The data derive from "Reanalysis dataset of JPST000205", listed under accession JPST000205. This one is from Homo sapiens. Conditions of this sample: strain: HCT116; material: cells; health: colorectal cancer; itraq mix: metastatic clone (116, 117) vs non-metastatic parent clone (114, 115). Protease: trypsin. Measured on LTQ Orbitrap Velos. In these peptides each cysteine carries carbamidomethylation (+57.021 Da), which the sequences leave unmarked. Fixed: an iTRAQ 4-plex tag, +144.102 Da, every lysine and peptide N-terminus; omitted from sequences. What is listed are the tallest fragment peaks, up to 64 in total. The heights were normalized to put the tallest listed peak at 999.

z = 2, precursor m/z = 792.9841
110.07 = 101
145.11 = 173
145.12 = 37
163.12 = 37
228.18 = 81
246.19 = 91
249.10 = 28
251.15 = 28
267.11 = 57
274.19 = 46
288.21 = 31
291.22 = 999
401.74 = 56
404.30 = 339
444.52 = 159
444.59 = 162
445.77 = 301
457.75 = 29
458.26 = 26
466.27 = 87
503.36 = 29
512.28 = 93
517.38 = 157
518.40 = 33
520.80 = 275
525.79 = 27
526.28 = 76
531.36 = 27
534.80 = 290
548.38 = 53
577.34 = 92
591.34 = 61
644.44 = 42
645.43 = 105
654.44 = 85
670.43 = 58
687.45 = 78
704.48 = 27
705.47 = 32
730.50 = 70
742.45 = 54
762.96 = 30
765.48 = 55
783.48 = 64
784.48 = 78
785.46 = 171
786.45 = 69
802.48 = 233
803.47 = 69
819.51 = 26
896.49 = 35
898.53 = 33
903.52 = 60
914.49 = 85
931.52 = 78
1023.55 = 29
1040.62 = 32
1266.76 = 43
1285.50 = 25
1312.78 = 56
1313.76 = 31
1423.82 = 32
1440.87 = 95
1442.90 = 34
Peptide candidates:
1) NKRDEHLLK	99%
Modified residues: only the fixed ones | Error: +4.0 ppm | Matched intensity: 56% | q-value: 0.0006 | Order taken from the database: N1-K2
Peaks accounted for:
110.07 = 101 [Imm-H]
145.11 = 173 [?]
145.12 = 37 [?]
163.12 = 37 [?]
228.18 = 81 [?]
246.19 = 91 [?]
249.10 = 28 [int. EH-H2O]
251.15 = 28 [int. HL]
267.11 = 57 [int. EH]
274.19 = 46 [y(1)-NH3]
288.21 = 31 [?]
291.22 = 999 [y(1)]
401.74 = 56 [b(4)^2]
404.30 = 339 [y(2)]
444.52 = 159 [?]
444.59 = 162 [?]
445.77 = 301 [?]
457.75 = 29 [b(5)-NH3^2]
458.26 = 26 [?]
466.27 = 87 [b(5)^2]
503.36 = 29 [a(2)]
512.28 = 93 [?]
517.38 = 157 [y(3)]
518.40 = 33 [?]
520.80 = 275 [?]
525.79 = 27 [b(6)-H2O^2]
526.28 = 76 [b(6)-NH3^2]
531.36 = 27 [b(2)]
534.80 = 290 [b(6)^2]
548.38 = 53 [?]
577.34 = 92 [?]
591.34 = 61 [b(7)^2]
644.44 = 42 [?]
645.43 = 105 [?]
654.44 = 85 [y(4)]
670.43 = 58 [b(3)-NH3]
687.45 = 78 [b(3)]
704.48 = 27 [?]
705.47 = 32 [?]
730.50 = 70 [?]
742.45 = 54 [?]
762.96 = 30 [?]
765.48 = 55 [y(5)-H2O]
783.48 = 64 [y(5)]
784.48 = 78 [prec-NH3^2]
785.46 = 171 [b(4)-NH3]
786.45 = 69 [?]
802.48 = 233 [b(4)]
803.47 = 69 [?]
819.51 = 26 [?]
896.49 = 35 [?]
898.53 = 33 [?]
903.52 = 60 [?]
914.49 = 85 [b(5)-NH3]
931.52 = 78 [b(5)]
1023.55 = 29 [?]
1040.62 = 32 [?]
1266.76 = 43 [?]
1285.50 = 25 [?]
1312.78 = 56 [?]
1313.76 = 31 [?]
1423.82 = 32 [?]
1440.87 = 95 [?]
1442.90 = 34 [?]